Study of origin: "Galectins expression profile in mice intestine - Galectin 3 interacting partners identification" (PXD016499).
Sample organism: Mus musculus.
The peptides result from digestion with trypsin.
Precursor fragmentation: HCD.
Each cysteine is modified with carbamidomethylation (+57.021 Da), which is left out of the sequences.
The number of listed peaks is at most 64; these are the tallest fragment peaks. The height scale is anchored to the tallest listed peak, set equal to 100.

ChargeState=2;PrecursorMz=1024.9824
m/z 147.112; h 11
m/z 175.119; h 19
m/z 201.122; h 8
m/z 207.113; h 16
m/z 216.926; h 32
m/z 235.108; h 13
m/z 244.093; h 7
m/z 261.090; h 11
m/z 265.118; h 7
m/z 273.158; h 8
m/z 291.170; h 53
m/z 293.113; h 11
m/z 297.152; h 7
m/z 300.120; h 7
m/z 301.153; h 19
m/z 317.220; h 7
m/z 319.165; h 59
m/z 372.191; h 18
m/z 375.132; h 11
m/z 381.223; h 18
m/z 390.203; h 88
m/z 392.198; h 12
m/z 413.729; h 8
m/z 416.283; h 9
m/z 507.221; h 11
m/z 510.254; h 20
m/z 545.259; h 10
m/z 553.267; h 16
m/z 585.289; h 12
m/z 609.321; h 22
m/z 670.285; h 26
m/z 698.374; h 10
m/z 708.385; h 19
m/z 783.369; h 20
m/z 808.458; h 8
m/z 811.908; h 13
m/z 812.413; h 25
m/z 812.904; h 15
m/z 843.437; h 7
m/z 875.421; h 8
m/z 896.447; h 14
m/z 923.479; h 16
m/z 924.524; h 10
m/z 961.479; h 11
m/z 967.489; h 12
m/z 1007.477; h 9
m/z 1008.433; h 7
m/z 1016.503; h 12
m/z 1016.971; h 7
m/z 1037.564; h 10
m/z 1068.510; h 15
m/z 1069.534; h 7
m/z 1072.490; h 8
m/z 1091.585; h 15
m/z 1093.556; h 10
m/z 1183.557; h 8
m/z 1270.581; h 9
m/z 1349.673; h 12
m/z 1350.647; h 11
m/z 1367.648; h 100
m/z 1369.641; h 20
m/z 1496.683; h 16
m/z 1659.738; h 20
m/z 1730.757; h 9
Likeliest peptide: (ac)-LYAYEPSDTALLYDNMK [fairly confident]
Molecular formula: C93H137N19O31S; Mass error: +2.6 ppm; Bond coverage: 13 of 16; Order taken from the database: L1-Y2, D8-T9, N15-M16
Identified fragments:
ion	m/z
y(1)	147.112
y(3)	392.198
y(4)	507.221
y(5)	670.285
y(6)	783.369
y(7)	896.447
y(8)	967.489
y(10)	1183.557
y(11)	1270.581
y(12)	1367.648
y(13)	1496.683
y(14)	1659.738
b(2)	319.165
b(3)	390.203
b(4)	553.267
y(12)-NH3	1350.647
b(2)-H2O	301.153
b(3)-H2O	372.191
a(2)	291.170
YA-CO internal	207.113
YA internal	235.108
YE-CO internal	265.118
YE internal	293.113
PSD internal	300.120
PSDTAL internal	585.289